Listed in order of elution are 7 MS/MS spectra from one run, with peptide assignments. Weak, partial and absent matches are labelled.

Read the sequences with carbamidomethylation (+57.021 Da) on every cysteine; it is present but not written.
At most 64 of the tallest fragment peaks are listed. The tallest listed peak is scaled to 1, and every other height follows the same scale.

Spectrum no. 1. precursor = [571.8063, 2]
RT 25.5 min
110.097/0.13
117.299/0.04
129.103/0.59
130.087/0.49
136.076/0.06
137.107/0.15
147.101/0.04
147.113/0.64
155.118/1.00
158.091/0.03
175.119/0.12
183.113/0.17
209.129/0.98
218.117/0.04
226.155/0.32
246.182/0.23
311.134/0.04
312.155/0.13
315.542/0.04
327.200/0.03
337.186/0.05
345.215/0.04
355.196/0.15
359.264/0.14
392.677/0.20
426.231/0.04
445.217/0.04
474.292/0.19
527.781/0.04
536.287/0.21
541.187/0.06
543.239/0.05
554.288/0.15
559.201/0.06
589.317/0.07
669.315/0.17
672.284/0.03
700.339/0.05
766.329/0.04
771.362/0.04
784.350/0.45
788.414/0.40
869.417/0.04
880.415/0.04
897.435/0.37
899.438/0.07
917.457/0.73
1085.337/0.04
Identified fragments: 147.113 [y_1], 246.182 [y_2], 359.264 [y_3], 474.292 [y_4], 589.317 [y_5], 788.414 [y_7], 917.457 [y_8], 226.155 [b_2], 355.196 [b_3], 426.231 [b_4], 554.288 [b_5], 669.315 [b_6], 784.350 [b_7], 392.677 [b_7^2], 897.435 [b_8], 129.103 [y_1-H2O], 130.087 [y_1-NH3], 700.339 [y_6-NH3], 899.438 [y_8-H2O], 209.129 [b_2-NH3], 337.186 [b_3-H2O], 536.287 [b_5-H2O], 766.329 [b_7-H2O], 880.415 [b_8-NH3], 327.200 [a_3]
Possible peptides:
1. (+26)-AKEAQDDLVK, 0.90
Modified residues: an acetaldehyde adduct on the N-terminus
Error: +0.1 ppm
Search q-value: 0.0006
Protein: Ezrin (EZR, P15311)
Location: 449-458
Species: Homo sapiens

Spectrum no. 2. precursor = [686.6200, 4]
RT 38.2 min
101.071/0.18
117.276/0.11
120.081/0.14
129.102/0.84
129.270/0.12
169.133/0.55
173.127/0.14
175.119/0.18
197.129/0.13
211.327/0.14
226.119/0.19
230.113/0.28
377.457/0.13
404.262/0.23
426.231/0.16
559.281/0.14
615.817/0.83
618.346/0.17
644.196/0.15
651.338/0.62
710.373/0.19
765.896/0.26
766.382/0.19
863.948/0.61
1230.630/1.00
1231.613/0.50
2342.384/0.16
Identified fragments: 175.119 [y_1], 404.262 [y_3], 1230.630 [y_11], 615.817 [y_11^2], 651.338 [y_12^2], 765.896 [y_14^2], 863.948 [y_16^2], 169.133 [internal-PV-CO], 197.129 [internal-PV], 226.119 [internal-QP], 230.113 [internal-TQ], 101.071 [Q immonium]
Possible peptides:
1. LKTVTSGSIQPVTQAPQAGQMVDTKR at M+2, 0.80
2. LKTVTSGSIQ(deam)PVTQAPQAGQMVDTKR at M+1, 0.10
Either deamidation, or the instrument picked a heavier isotope.
Protein: Rab11 family-interacting protein 5 (RAB11FIP5, Q9BXF6)
Location: 559-584
Species: Homo sapiens

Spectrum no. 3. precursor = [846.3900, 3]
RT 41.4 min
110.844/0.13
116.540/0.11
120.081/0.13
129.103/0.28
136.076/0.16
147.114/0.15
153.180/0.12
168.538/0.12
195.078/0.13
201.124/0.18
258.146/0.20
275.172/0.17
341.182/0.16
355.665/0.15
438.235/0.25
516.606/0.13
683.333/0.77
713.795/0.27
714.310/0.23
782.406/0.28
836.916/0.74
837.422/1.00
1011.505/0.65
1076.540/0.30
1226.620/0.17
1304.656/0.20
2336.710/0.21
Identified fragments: 147.114 [y_1], 275.172 [y_2], 438.235 [y_3], 683.333 [y_6], 782.406 [y_7], 1011.505 [y_9], 713.795 [b_12^2], 129.103 [y_1-H2O], 258.146 [y_2-NH3], 201.124 [internal-VT], 120.081 [F immonium], 136.076 [Y immonium]
Possible peptides:
1. DRM(ox)DKNASTFEDVTQVSSAYQK at M+1, 0.85
Modified residues: oxidation on M3
Formula: C105H166N30O41S
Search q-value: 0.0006
Protein: Src substrate cortactin (CTTN, Q14247)
Location: 315-336
Species: Homo sapiens

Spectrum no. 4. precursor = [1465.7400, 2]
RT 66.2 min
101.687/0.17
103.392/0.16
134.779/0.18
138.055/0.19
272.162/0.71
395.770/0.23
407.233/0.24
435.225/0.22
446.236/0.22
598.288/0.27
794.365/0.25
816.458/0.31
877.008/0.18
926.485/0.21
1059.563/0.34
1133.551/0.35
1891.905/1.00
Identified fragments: 446.236 [y_4], 816.458 [y_8], 1133.551 [y_11], 272.162 [b_3], 435.225 [b_4], 598.288 [b_5], 407.233 [a_4]
Possible peptides:
1. SALYYVDLIGGKCELLSDDSLAVSSPR at M+2, 0.60

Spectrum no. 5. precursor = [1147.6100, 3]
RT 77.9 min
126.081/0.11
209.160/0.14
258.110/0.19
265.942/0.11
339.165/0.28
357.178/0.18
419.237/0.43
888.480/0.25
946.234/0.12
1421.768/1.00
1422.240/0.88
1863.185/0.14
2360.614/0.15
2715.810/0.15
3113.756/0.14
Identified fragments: 419.237 [y_3], 888.480 [y_15^2], 1421.768 [y_25^2], 258.110 [b_2], 357.178 [b_3], 339.165 [b_3-H2O]
Possible peptides:
1. EQVLQPVSAELLELDIREVYQPGSVLDFPR at M+1, 0.55

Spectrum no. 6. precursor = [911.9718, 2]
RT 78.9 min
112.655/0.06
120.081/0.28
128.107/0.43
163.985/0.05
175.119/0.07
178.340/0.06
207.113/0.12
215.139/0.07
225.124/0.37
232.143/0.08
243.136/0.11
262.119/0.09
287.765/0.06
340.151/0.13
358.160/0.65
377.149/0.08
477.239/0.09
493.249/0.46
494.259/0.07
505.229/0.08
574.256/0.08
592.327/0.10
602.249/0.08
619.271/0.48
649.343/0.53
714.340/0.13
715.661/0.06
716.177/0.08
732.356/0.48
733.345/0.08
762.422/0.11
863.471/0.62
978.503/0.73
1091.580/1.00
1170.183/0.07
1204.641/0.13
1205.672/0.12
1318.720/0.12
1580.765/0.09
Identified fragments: 175.119 [y_1], 232.143 [y_2], 493.249 [y_5], 592.327 [y_6], 649.343 [y_7], 762.422 [y_8], 863.471 [y_9], 978.503 [y_10], 1091.580 [y_11], 1318.720 [y_13], 243.136 [b_2], 358.160 [b_3], 505.229 [b_4], 619.271 [b_5], 732.356 [b_6], 225.124 [b_2-H2O], 340.151 [b_3-H2O], 602.249 [b_5-NH3], 714.340 [b_6-H2O], 128.107 [a_1], 215.139 [a_2], 262.119 [internal-FN], 377.149 [internal-DFN], 120.081 [F immonium]
Possible peptides:
1. (ac)-LSDFNIIDTLGVGGFGR, 0.90
Modified residues: acetylation on the N-terminus
Formula: C82H127N21O26
Error: +1.6 ppm
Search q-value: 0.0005
Protein: cGMP-dependent protein kinase 1 (PRKG1, Q13976)
Location: 357-373
Species: Homo sapiens

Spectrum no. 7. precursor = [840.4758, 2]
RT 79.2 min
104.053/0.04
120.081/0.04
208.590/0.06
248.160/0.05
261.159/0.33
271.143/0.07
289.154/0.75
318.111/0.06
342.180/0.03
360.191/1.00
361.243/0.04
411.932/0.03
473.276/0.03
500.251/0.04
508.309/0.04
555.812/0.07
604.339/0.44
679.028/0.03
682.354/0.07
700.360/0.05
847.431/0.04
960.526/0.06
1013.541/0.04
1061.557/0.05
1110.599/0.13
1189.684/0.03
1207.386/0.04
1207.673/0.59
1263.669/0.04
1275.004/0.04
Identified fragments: 248.160 [y_2], 361.243 [y_3], 508.309 [y_4], 555.812 [y_10^2], 1207.673 [y_11], 604.339 [y_11^2], 289.154 [b_2], 360.191 [b_3], 473.276 [b_4], 271.143 [b_2-H2O], 342.180 [b_3-H2O], 261.159 [a_2], 500.251 [internal-PPSFA], 120.081 [F immonium]
Possible peptides:
1. (ac)-VFAIPPSFASIFLTK, 0.80

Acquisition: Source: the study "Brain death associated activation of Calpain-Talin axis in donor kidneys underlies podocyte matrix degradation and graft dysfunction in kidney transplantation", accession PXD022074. The sample originates from Homo sapiens. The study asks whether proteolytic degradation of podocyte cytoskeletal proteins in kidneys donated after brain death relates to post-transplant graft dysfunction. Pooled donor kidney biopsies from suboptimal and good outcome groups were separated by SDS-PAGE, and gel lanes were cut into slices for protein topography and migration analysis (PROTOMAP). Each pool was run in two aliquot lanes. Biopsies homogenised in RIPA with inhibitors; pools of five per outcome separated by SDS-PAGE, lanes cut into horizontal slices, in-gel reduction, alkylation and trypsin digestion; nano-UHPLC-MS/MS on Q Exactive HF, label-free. Experimental condition: run type: fraction series; material: kidney cortex biopsy, pooled; fraction: gel slice 10. Digestion was done with trypsin. Instrument of acquisition: Q Exactive HF.